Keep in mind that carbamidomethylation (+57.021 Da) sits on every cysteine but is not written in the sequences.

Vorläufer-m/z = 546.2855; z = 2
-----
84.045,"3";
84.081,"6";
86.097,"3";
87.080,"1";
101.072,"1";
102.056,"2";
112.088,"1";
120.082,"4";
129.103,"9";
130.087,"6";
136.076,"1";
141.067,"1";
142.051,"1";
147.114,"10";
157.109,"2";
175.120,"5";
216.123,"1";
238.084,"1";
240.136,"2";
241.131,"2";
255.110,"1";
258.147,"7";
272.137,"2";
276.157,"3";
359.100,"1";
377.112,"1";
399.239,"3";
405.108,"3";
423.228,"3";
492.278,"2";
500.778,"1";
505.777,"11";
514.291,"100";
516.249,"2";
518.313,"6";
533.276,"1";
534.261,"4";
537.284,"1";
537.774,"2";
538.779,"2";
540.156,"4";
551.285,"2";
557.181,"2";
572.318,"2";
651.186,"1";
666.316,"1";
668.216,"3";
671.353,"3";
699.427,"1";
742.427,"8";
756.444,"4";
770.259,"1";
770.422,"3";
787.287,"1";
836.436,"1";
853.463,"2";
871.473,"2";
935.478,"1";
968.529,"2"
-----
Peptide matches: not identified

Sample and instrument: Sample organism: Borreliella burgdorferi. Conditions of this sample: run type: fraction series; strain: B31-5A4; extract: total proteome, high pH reversed-phase fractionation; fraction: fraction 3.